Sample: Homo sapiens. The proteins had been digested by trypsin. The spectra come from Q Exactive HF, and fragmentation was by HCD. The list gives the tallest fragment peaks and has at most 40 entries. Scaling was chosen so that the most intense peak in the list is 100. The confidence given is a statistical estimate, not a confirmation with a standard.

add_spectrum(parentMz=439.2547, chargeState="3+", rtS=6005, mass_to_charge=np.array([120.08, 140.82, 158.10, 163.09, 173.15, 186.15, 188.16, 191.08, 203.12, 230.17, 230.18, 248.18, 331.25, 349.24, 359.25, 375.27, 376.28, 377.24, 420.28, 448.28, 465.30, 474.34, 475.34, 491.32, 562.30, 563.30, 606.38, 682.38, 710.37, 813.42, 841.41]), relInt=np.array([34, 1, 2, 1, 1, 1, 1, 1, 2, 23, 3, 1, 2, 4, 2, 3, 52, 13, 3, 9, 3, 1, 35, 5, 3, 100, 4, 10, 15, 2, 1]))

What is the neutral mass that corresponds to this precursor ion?
(m/z − 1.00728) × 3 = 1314.742 Da.

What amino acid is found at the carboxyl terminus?
Lysine (K).

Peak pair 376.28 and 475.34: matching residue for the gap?
gap=99.06; residue=valine (V); residue mass=99.07

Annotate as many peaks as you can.
376.28,y(1)
475.34,y(2)
606.38,y(3)
377.24,b(1)
448.28,b(2)
563.30,b(3)
710.37,b(4)
841.41,b(5)
359.25,y(1)-NH3
349.24,a(1)
420.28,a(2)
682.38,a(4)
813.42,a(5)
120.08,imm(F)
230.17,tag ion

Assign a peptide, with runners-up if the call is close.
1. [TMT6plex]-FADFMVK[TMT6plex]: 99%

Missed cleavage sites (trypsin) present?
Count: 0.

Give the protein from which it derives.
Glycine--tRNA ligase (GARS1, P41250), residues 198 to 204.

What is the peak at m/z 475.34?
m/z 475.34 is y(2): the last 2 residues (VK), charge 1+.